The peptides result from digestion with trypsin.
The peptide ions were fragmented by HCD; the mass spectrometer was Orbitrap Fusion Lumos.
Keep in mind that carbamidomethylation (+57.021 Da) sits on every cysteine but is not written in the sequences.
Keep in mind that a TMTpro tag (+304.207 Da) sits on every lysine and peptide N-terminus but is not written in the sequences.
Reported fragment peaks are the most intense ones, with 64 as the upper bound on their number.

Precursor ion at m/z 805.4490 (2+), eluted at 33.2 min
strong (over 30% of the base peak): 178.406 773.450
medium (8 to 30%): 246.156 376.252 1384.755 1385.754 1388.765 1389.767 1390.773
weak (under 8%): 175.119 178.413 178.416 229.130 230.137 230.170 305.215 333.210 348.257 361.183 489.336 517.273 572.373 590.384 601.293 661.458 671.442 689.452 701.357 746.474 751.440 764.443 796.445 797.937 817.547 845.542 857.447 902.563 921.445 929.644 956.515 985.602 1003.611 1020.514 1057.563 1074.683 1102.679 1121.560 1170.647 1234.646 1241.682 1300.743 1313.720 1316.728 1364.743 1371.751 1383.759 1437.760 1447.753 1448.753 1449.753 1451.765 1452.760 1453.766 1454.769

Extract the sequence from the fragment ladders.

In neutral form, the 2+ precursor at m/z 805.4490 has a mass of 1608.883 Da.

y ladder (C-terminus first), start = water + proton (19.018):
y1 175.119: +156.101 = R
y2 246.156: +71.037 = A
y3 361.183: +115.027 = D
y 921.445: +560.262 = a gap of unknown composition
y 1020.514: +99.069 = V
y 1121.560: +101.046 = T
y 1234.646: +113.086 = L/I
From: last y ion; to: whole peptide (MH+); difference: 375.24 = A with the terminal +304.21

b ions read from the N-terminal end; the starting point is a proton (1.007):
b1 376.252: +375.245 = A with the terminal +304.21
b2 489.336: +113.084 = L/I
b3 590.384: +101.048 = T
b4 689.452: +99.068 = V
b5 746.474: +57.022 = G
b6 845.542: +99.068 = V
b7 902.563: +57.021 = G
b8 1003.611: +101.048 = T
b9 1102.679: +99.068 = V
b11 1364.743: +262.064 = a gap that fits D + M(+15.99), or M + M (order open)
From: last b ion; to: whole peptide (MH+ - H2O); difference: 227.14 = a gap that fits A + R, or L/I + N, or Q + V (order open)

b 1102.679 plus y 361.183 differs from the neutral mass plus two protons by 147.04 = M(+15.99)

With a calculated mass of 1608.883 Da, ALTVGVGTVM(ox)DAR is the matched peptide. The steps do not tell L from I, so the letters chosen there are not shown by the ladders.

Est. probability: 0.99
Annotation: y1 at 175.119, y2-NH3 at 229.130, y2 at 246.156, cleaved tag at 305.215, a1 at 348.257, y3 at 361.183, b1 at 376.252, b2 at 489.336, b3-H2O at 572.373, b3 at 590.384, a4 at 661.458, b4-H2O at 671.442, b4 at 689.452, y7-CH4SO at 701.357, b5 at 746.474, parent-CH4SO 2+ at 773.450, parent-H2O 2+ at 796.445, a6 at 817.547, b6 at 845.542, y9-CH4SO at 857.447, b7 at 902.563, y9 at 921.445, y10-CH4SO at 956.515, b8-H2O at 985.602, b8 at 1003.611, y10 at 1020.514, y11-CH4SO at 1057.563, a9 at 1074.683, b9 at 1102.679, y11 at 1121.560, y12-CH4SO at 1170.647, y12 at 1234.646, b11-CH4SO at 1300.743, b11 at 1364.743